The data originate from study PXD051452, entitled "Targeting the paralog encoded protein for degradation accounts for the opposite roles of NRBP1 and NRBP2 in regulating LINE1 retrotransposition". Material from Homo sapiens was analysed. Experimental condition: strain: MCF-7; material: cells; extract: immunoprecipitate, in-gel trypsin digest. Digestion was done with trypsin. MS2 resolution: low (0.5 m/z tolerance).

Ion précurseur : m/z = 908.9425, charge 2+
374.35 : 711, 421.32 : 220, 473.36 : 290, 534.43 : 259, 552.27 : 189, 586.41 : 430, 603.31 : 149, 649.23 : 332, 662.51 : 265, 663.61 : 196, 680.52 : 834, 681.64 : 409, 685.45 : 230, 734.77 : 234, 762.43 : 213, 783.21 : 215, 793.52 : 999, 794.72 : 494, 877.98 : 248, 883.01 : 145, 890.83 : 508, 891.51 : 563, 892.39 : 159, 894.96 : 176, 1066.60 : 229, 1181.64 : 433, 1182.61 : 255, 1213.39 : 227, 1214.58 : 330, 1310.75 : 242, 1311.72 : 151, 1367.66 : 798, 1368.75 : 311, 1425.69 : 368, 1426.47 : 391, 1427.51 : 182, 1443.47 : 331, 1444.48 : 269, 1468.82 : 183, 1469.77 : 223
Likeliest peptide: FSNTGEDW(+31.99)YVLVGVAK
Probability: 0.85
Also possible: -
Modifications: dioxidation on W8; Elemental formula: C83H121N19O27; Monoisotopic mass: 1815.8679 Da; Precursor mass error: +1.4 ppm; Cleavages seen: 9 of 15; From protein: Splicing factor 3B subunit 3 (SF3B3, Q15393); Neutral mass: 1815.870 Da; Order taken from the database: F1-N3, W8-Y9, G13-K16
Labelled peaks: 374.35 (y4); 473.36 (y5); 586.41 (y6); 685.45 (y7); 1066.60 (y9); 1181.64 (y10); 1310.75 (y11); 1367.66 (y12); 1468.82 (y13); 734.77 (y13++); 1425.69 (b12-H2O); 1182.61 (y10 isotope); 1311.72 (y11 isotope); 1368.75 (y12 isotope)